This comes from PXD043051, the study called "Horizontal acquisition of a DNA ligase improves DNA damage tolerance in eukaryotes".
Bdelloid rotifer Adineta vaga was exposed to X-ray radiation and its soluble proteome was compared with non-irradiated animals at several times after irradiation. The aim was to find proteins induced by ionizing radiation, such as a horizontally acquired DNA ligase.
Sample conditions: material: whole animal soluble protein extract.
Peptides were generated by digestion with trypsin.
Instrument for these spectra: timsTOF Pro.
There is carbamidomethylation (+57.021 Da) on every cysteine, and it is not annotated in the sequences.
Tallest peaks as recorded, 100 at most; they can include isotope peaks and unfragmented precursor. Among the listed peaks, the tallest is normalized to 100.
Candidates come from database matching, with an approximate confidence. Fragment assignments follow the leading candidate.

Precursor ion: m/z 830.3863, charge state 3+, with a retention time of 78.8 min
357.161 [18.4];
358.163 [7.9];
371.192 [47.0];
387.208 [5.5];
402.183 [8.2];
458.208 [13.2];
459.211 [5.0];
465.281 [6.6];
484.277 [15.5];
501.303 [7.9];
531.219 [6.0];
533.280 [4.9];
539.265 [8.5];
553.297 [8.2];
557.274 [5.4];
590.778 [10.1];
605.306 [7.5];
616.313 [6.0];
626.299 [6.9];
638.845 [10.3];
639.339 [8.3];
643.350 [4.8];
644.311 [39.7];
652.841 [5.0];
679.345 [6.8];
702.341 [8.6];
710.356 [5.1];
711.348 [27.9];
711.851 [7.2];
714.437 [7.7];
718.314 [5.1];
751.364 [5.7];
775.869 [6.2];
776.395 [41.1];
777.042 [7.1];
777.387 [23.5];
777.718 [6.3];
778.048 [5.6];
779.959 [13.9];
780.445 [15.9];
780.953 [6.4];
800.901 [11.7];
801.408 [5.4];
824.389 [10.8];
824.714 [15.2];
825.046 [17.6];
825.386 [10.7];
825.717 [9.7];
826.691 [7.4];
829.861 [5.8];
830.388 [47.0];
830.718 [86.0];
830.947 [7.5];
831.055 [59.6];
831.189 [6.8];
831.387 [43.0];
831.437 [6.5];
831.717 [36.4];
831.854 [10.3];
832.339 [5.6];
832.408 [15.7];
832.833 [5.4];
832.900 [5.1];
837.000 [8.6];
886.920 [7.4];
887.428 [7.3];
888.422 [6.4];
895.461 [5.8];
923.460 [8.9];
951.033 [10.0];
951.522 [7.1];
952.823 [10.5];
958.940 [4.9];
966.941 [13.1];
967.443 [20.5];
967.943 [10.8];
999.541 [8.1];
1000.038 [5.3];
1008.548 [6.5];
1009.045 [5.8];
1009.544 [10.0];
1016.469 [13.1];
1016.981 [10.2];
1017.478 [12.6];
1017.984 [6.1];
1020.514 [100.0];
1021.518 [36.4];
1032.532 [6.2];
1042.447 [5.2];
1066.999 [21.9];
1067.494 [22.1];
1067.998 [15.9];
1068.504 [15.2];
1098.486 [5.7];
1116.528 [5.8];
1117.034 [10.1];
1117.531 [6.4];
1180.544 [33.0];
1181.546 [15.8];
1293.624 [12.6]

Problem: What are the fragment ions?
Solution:
y6 780.445
y7 895.461
y8 1032.532
y12^2+ 751.364
y13^2+ 800.901
y15^2+ 886.920
y16^2+ 966.941
y17^2+ 1016.469
y18^2+ 1066.999
y19^2+ 1116.528
y20^3+ 777.042
b3 357.161
b4 458.208
b5 557.274
b19^2+ 1098.486
b5-18 539.265
prec-18^3+ 824.389
prec^3+ 830.388
b3 isotope 358.163
b4 isotope 459.211
y13^2+ isotope 801.408
prec^3+ isotope 830.718
prec^3+ 2nd isotope 831.055
prec^3+ 3rd isotope 831.387
y15^2+ isotope 887.428
y16^2+ isotope 967.443
y16^2+ 2nd isotope 967.943
y18^2+ isotope 1067.494
y18^2+ 2nd isotope 1067.998
y18^2+ 3rd isotope 1068.504
y19^2+ isotope 1117.034
y19^2+ 2nd isotope 1117.531

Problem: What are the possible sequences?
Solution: CPVTVCGDVHGQFHDLMELFK
Estimated probability: 99%
Lower-ranked matches: none